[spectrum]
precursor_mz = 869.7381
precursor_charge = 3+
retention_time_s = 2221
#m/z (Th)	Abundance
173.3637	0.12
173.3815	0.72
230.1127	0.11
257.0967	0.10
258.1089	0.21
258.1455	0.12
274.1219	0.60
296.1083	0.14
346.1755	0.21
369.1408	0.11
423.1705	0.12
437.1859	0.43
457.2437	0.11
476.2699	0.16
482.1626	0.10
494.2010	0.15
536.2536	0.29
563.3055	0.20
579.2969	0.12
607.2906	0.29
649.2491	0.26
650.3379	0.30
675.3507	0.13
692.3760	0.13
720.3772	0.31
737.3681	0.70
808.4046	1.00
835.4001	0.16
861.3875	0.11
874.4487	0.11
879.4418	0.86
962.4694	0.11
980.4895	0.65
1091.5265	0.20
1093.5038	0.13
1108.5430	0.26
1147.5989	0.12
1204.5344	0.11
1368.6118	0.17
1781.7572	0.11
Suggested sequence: LC(+57.02)YVALDFEQEM(+15.99)QTAASSSALEK
Reliability: 90%
Close rivals: none close
Bonds covered: 7 of 22
Protein: Actin (A0A8R2A9Y3)
Neutral mass: 2606.192 Da
Matched peaks:
274.1219	b2
437.1859	b3
536.2536	b4
607.2906	b5
720.3772	b6
835.4001	b7
1368.6118	b11
258.1455	y2-H2O
1093.5038	b9-H2O
579.2969	a5
692.3760	a6
230.1127	internal-AAS
423.1705	internal-C(+57.02)YV

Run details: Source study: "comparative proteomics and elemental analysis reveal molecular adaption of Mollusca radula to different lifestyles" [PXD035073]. Sample origin: Acyrthosiphon pisum. Radula proteins analysed label-free by LC-MS/MS on an LTQ Orbitrap Velos. Conditions of this sample: material: radula. The sample was digested using trypsin. Measured on LTQ Orbitrap Velos (HCD).